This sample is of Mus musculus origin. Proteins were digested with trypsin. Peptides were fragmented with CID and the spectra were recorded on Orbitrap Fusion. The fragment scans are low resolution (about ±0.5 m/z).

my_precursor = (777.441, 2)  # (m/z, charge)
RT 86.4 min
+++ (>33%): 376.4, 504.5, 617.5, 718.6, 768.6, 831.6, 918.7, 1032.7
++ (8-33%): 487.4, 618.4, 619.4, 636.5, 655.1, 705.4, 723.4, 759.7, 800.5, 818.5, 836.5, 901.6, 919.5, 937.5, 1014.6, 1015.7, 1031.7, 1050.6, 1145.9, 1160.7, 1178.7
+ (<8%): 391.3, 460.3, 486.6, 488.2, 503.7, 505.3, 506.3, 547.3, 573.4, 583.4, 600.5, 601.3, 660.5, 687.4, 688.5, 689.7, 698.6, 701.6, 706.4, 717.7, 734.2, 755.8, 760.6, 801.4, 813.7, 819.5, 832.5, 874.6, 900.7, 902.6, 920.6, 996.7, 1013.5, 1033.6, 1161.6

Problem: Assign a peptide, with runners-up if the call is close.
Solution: SASYNLSLTLQK(+229.16)
Match confidence: confident
Next best: -

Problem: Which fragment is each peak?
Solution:
  376.4 y1
  391.3 b4-H2O
  487.4 y2-NH3
  488.2 y2-NH3 isotope
  504.5 y2
  573.4 y8++
  600.5 y3-NH3
  617.5 y3
  636.5 b6
  655.1 y9++
  698.6 y10++
  705.4 b7-H2O
  718.6 y4
  723.4 b7
  768.6 precursor-H2O++
  813.7 y5-H2O
  818.5 b8-H2O
  831.6 y5
  832.5 y5 isotope
  836.5 b8
  900.7 y6-H2O
  901.6 y6-NH3
  902.6 y6-NH3 isotope
  918.7 y6
  919.5 y6 isotope
  937.5 b9
  1031.7 y7
  1032.7 b10-H2O
  1050.6 b10
  1145.9 y8
  1160.7 b11-H2O
  1178.7 b11

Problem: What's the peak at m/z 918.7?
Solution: That's y6 at m/z 918.7, in other words the last 6 residues (SLTLQK), charge 1+.

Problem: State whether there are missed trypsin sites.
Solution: None.